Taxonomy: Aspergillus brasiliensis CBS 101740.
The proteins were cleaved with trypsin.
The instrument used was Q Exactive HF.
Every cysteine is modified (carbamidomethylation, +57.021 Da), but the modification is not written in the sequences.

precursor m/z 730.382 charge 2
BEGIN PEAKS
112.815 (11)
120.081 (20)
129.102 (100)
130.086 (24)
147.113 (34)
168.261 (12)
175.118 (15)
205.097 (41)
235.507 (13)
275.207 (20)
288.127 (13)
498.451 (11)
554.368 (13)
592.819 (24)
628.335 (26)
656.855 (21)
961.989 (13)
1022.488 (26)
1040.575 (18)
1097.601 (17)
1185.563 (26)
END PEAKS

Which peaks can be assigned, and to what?
imm F at 120.081, y1-H2O at 129.102, y1-NH3 at 130.086, y1 at 147.113, b2 at 205.097, y2 at 275.207, y10++ at 592.819, y11++ at 628.335, y12++ at 656.855, b10 at 1022.488, y8 at 1040.575, y9 at 1097.601, b11 at 1185.563

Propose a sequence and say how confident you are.
- FGASGPYKDVYKK [99%]

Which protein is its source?
Transketolase (ASPBRDRAFT_194499, A0A1L9UPI5), residues 636 to 648.

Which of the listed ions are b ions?
b2, b10 and b11.

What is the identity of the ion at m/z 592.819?
Assignment for m/z 592.819: y10++, i.e. the last 10 residues (SGPYKDVYKK), charge 2+.